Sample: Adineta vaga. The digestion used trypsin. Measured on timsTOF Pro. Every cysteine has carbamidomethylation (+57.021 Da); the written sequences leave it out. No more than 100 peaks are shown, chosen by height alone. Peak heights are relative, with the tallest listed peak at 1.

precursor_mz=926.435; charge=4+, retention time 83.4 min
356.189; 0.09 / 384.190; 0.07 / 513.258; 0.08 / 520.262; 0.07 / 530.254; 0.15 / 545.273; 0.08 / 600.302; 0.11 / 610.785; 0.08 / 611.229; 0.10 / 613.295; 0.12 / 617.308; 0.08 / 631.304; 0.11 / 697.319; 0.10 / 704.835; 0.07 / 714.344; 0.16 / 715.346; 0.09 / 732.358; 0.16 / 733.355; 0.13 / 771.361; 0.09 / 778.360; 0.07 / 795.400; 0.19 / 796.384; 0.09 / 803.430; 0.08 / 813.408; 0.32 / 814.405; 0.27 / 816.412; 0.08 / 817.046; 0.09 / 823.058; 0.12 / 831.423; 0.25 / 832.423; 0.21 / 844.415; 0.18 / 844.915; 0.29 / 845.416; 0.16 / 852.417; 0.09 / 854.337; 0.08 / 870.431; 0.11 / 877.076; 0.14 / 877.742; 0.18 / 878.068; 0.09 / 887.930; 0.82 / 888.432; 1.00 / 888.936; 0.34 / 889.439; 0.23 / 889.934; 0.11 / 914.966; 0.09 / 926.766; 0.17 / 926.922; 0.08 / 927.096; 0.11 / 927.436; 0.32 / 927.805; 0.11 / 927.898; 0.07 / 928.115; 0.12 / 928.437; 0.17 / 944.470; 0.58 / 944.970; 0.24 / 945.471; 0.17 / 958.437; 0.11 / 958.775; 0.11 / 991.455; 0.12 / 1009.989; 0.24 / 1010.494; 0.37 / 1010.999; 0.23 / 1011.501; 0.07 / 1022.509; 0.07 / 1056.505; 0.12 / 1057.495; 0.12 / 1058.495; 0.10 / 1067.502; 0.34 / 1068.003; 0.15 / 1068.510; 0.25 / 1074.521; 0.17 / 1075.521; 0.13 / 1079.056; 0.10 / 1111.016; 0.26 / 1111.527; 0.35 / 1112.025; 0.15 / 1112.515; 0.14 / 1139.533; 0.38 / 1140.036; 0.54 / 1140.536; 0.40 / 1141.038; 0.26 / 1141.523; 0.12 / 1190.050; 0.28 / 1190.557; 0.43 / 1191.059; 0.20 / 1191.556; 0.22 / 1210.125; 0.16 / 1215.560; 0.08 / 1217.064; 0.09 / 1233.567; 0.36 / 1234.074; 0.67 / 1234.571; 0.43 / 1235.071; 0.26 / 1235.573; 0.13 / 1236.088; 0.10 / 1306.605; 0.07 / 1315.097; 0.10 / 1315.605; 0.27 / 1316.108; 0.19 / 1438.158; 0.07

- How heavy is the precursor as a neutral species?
  First m/z − 1.00728, then × 4: 3701.711 Da.

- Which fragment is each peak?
  - y14++, 844.415
- y15++ +S, 887.930
- y16++ +I, 944.470
- y19++ +ADM[+15.9949], 1111.016
- y20++ +G, 1139.533
- y21++ +T, 1190.050
- y22++ +S, 1233.567
- y23++ +Y, 1315.097
- y23+++, 877.076
- b5, 530.254
- b6 +T, 631.304
- b7 +T, 732.358
- b8 +V, 831.423
- b9 +G, 888.432
- b10 +W, 1074.521
- y10-NH3, 1315.605
- b4-H2O, 384.190
- b6-H2O, 613.295
- b7-H2O, 714.344
- b8-H2O, 813.408
- b9-H2O, 870.431
- b10-H2O, 1056.505
- b10-NH3, 1057.495
- b12-H2O, 1306.605
- a8, 803.430
- b7-H2O iso1, 715.346
- b7 iso1, 733.355
- b8-H2O iso1, 814.405
- b8 iso1, 832.423
- y14++ iso1, 844.915
- y14++ iso2, 845.416
- b9 iso1, 889.439
- y16++ iso1, 944.970
- y16++ iso2, 945.471
- b10-NH3 iso1, 1058.495
- b10 iso1, 1075.521
- y19++ iso1, 1111.527
- y19++ iso2, 1112.025
- y20++ iso1, 1140.036
- y20++ iso2, 1140.536
- y20++ iso3, 1141.038
- y21++ iso1, 1190.557
- y21++ iso2, 1191.059
- y21++ iso3, 1191.556
- y22++ iso1, 1234.074
- y22++ iso2, 1234.571
- y22++ iso3, 1235.071

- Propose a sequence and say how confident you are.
  VNSTQTTVGWYSTGADM[+15.9949]ISGANLIHEFYTHETR
Reliability: 99%